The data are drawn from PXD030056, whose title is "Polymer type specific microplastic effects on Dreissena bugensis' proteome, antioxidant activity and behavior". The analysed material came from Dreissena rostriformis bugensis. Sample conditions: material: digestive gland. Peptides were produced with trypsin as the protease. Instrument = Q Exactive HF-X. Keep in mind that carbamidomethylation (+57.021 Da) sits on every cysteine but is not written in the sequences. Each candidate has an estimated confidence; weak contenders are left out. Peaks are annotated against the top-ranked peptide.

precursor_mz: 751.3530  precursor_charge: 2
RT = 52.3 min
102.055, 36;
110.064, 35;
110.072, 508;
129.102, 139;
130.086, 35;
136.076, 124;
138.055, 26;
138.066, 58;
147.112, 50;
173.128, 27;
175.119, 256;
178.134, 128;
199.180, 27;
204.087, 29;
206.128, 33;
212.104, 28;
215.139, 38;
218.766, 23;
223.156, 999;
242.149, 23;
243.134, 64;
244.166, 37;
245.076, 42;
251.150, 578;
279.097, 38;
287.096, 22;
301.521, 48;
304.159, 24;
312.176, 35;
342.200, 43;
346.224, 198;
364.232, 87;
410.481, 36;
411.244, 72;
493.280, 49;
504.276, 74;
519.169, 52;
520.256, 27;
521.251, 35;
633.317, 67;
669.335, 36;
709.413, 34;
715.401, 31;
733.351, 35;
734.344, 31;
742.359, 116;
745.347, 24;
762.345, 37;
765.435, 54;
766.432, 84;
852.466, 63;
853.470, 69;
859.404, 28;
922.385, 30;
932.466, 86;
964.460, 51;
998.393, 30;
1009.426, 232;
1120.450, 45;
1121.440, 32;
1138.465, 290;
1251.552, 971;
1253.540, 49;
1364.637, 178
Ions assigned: no assignments
Suggested sequence: none found
Precursor neutral mass: 1500.691 Da